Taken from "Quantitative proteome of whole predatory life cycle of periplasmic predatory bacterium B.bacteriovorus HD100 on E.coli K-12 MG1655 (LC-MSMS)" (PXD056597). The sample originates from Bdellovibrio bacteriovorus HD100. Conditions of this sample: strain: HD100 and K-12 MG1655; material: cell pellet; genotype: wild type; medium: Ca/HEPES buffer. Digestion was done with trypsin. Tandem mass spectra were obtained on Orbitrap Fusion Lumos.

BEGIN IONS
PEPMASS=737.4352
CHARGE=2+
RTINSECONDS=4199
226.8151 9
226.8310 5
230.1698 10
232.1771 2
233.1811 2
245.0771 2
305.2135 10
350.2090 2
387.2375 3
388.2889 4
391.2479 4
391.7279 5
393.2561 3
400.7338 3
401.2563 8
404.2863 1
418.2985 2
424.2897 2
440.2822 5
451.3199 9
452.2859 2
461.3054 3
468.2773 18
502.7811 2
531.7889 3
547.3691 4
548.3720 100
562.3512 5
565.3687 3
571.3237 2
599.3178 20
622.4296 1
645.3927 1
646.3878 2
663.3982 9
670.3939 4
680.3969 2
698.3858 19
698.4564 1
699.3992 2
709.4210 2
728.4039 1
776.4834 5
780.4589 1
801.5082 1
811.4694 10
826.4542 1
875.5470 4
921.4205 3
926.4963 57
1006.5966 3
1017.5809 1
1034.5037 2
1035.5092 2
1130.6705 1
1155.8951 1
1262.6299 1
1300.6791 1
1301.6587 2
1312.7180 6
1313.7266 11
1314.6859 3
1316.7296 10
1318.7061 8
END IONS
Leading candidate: [TMTpro]-YMVLDPK[TMTpro] (very high)
Mods: a TMTpro tag on the N-terminus and a TMTpro tag on K7 | Molecular formula: C56[13C]14H114N10[15N]4O17S | Calculated monoisotopic mass: 1472.8558 Da | Precursor mass error: +0.0 ppm | Share of listed intensity explained: 64% | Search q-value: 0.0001 | Order not fixed by the main ion series: none
Fragment assignments:
  451.3199 y1
  548.3720 y2
  663.3982 y3
  776.4834 y4
  875.5470 y5
  1006.5966 y6
  468.2773 b1
  599.3178 b2
  698.3858 b3
  811.4694 b4
  926.4963 b5
  645.3927 y3-H2O
  440.2822 a1
  571.3237 a2
  670.3939 a3
  305.2135 tag ion